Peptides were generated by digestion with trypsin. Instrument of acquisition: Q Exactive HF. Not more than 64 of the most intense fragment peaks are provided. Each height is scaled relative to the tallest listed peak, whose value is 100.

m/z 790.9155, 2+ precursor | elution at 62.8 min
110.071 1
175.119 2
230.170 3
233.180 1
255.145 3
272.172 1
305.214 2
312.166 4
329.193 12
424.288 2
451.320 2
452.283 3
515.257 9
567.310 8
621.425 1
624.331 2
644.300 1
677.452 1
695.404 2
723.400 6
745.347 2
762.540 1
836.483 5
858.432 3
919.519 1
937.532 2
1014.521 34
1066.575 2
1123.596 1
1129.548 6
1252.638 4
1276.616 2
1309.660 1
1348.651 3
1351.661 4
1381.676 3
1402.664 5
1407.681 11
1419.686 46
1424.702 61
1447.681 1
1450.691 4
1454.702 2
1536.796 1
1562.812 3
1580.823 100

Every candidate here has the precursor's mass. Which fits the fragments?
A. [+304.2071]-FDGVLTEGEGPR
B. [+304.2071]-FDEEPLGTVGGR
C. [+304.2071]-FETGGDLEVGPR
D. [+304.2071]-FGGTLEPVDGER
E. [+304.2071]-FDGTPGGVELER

Option: A; peptide: [+304.2071]-FDGVLTEGEGPR.

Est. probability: 99%
Ions assigned: y1 (175.12), y2-NH3 (255.15), y2 (272.17), whole tag (305.21), y3-NH3 (312.17), y3 (329.19), a1 (424.29), b1 (452.28), y5 (515.26), b2 (567.31), b3 (624.33), y6 (644.30), a4 (695.40), b4 (723.40), y7 (745.35), b5 (836.48), y8 (858.43), b6-H2O (919.52), b6 (937.53), y10 (1014.52), b7 (1066.58), b8 (1123.60), y11 (1129.55), b9 (1252.64), b10 (1309.66), precursor (1580.82)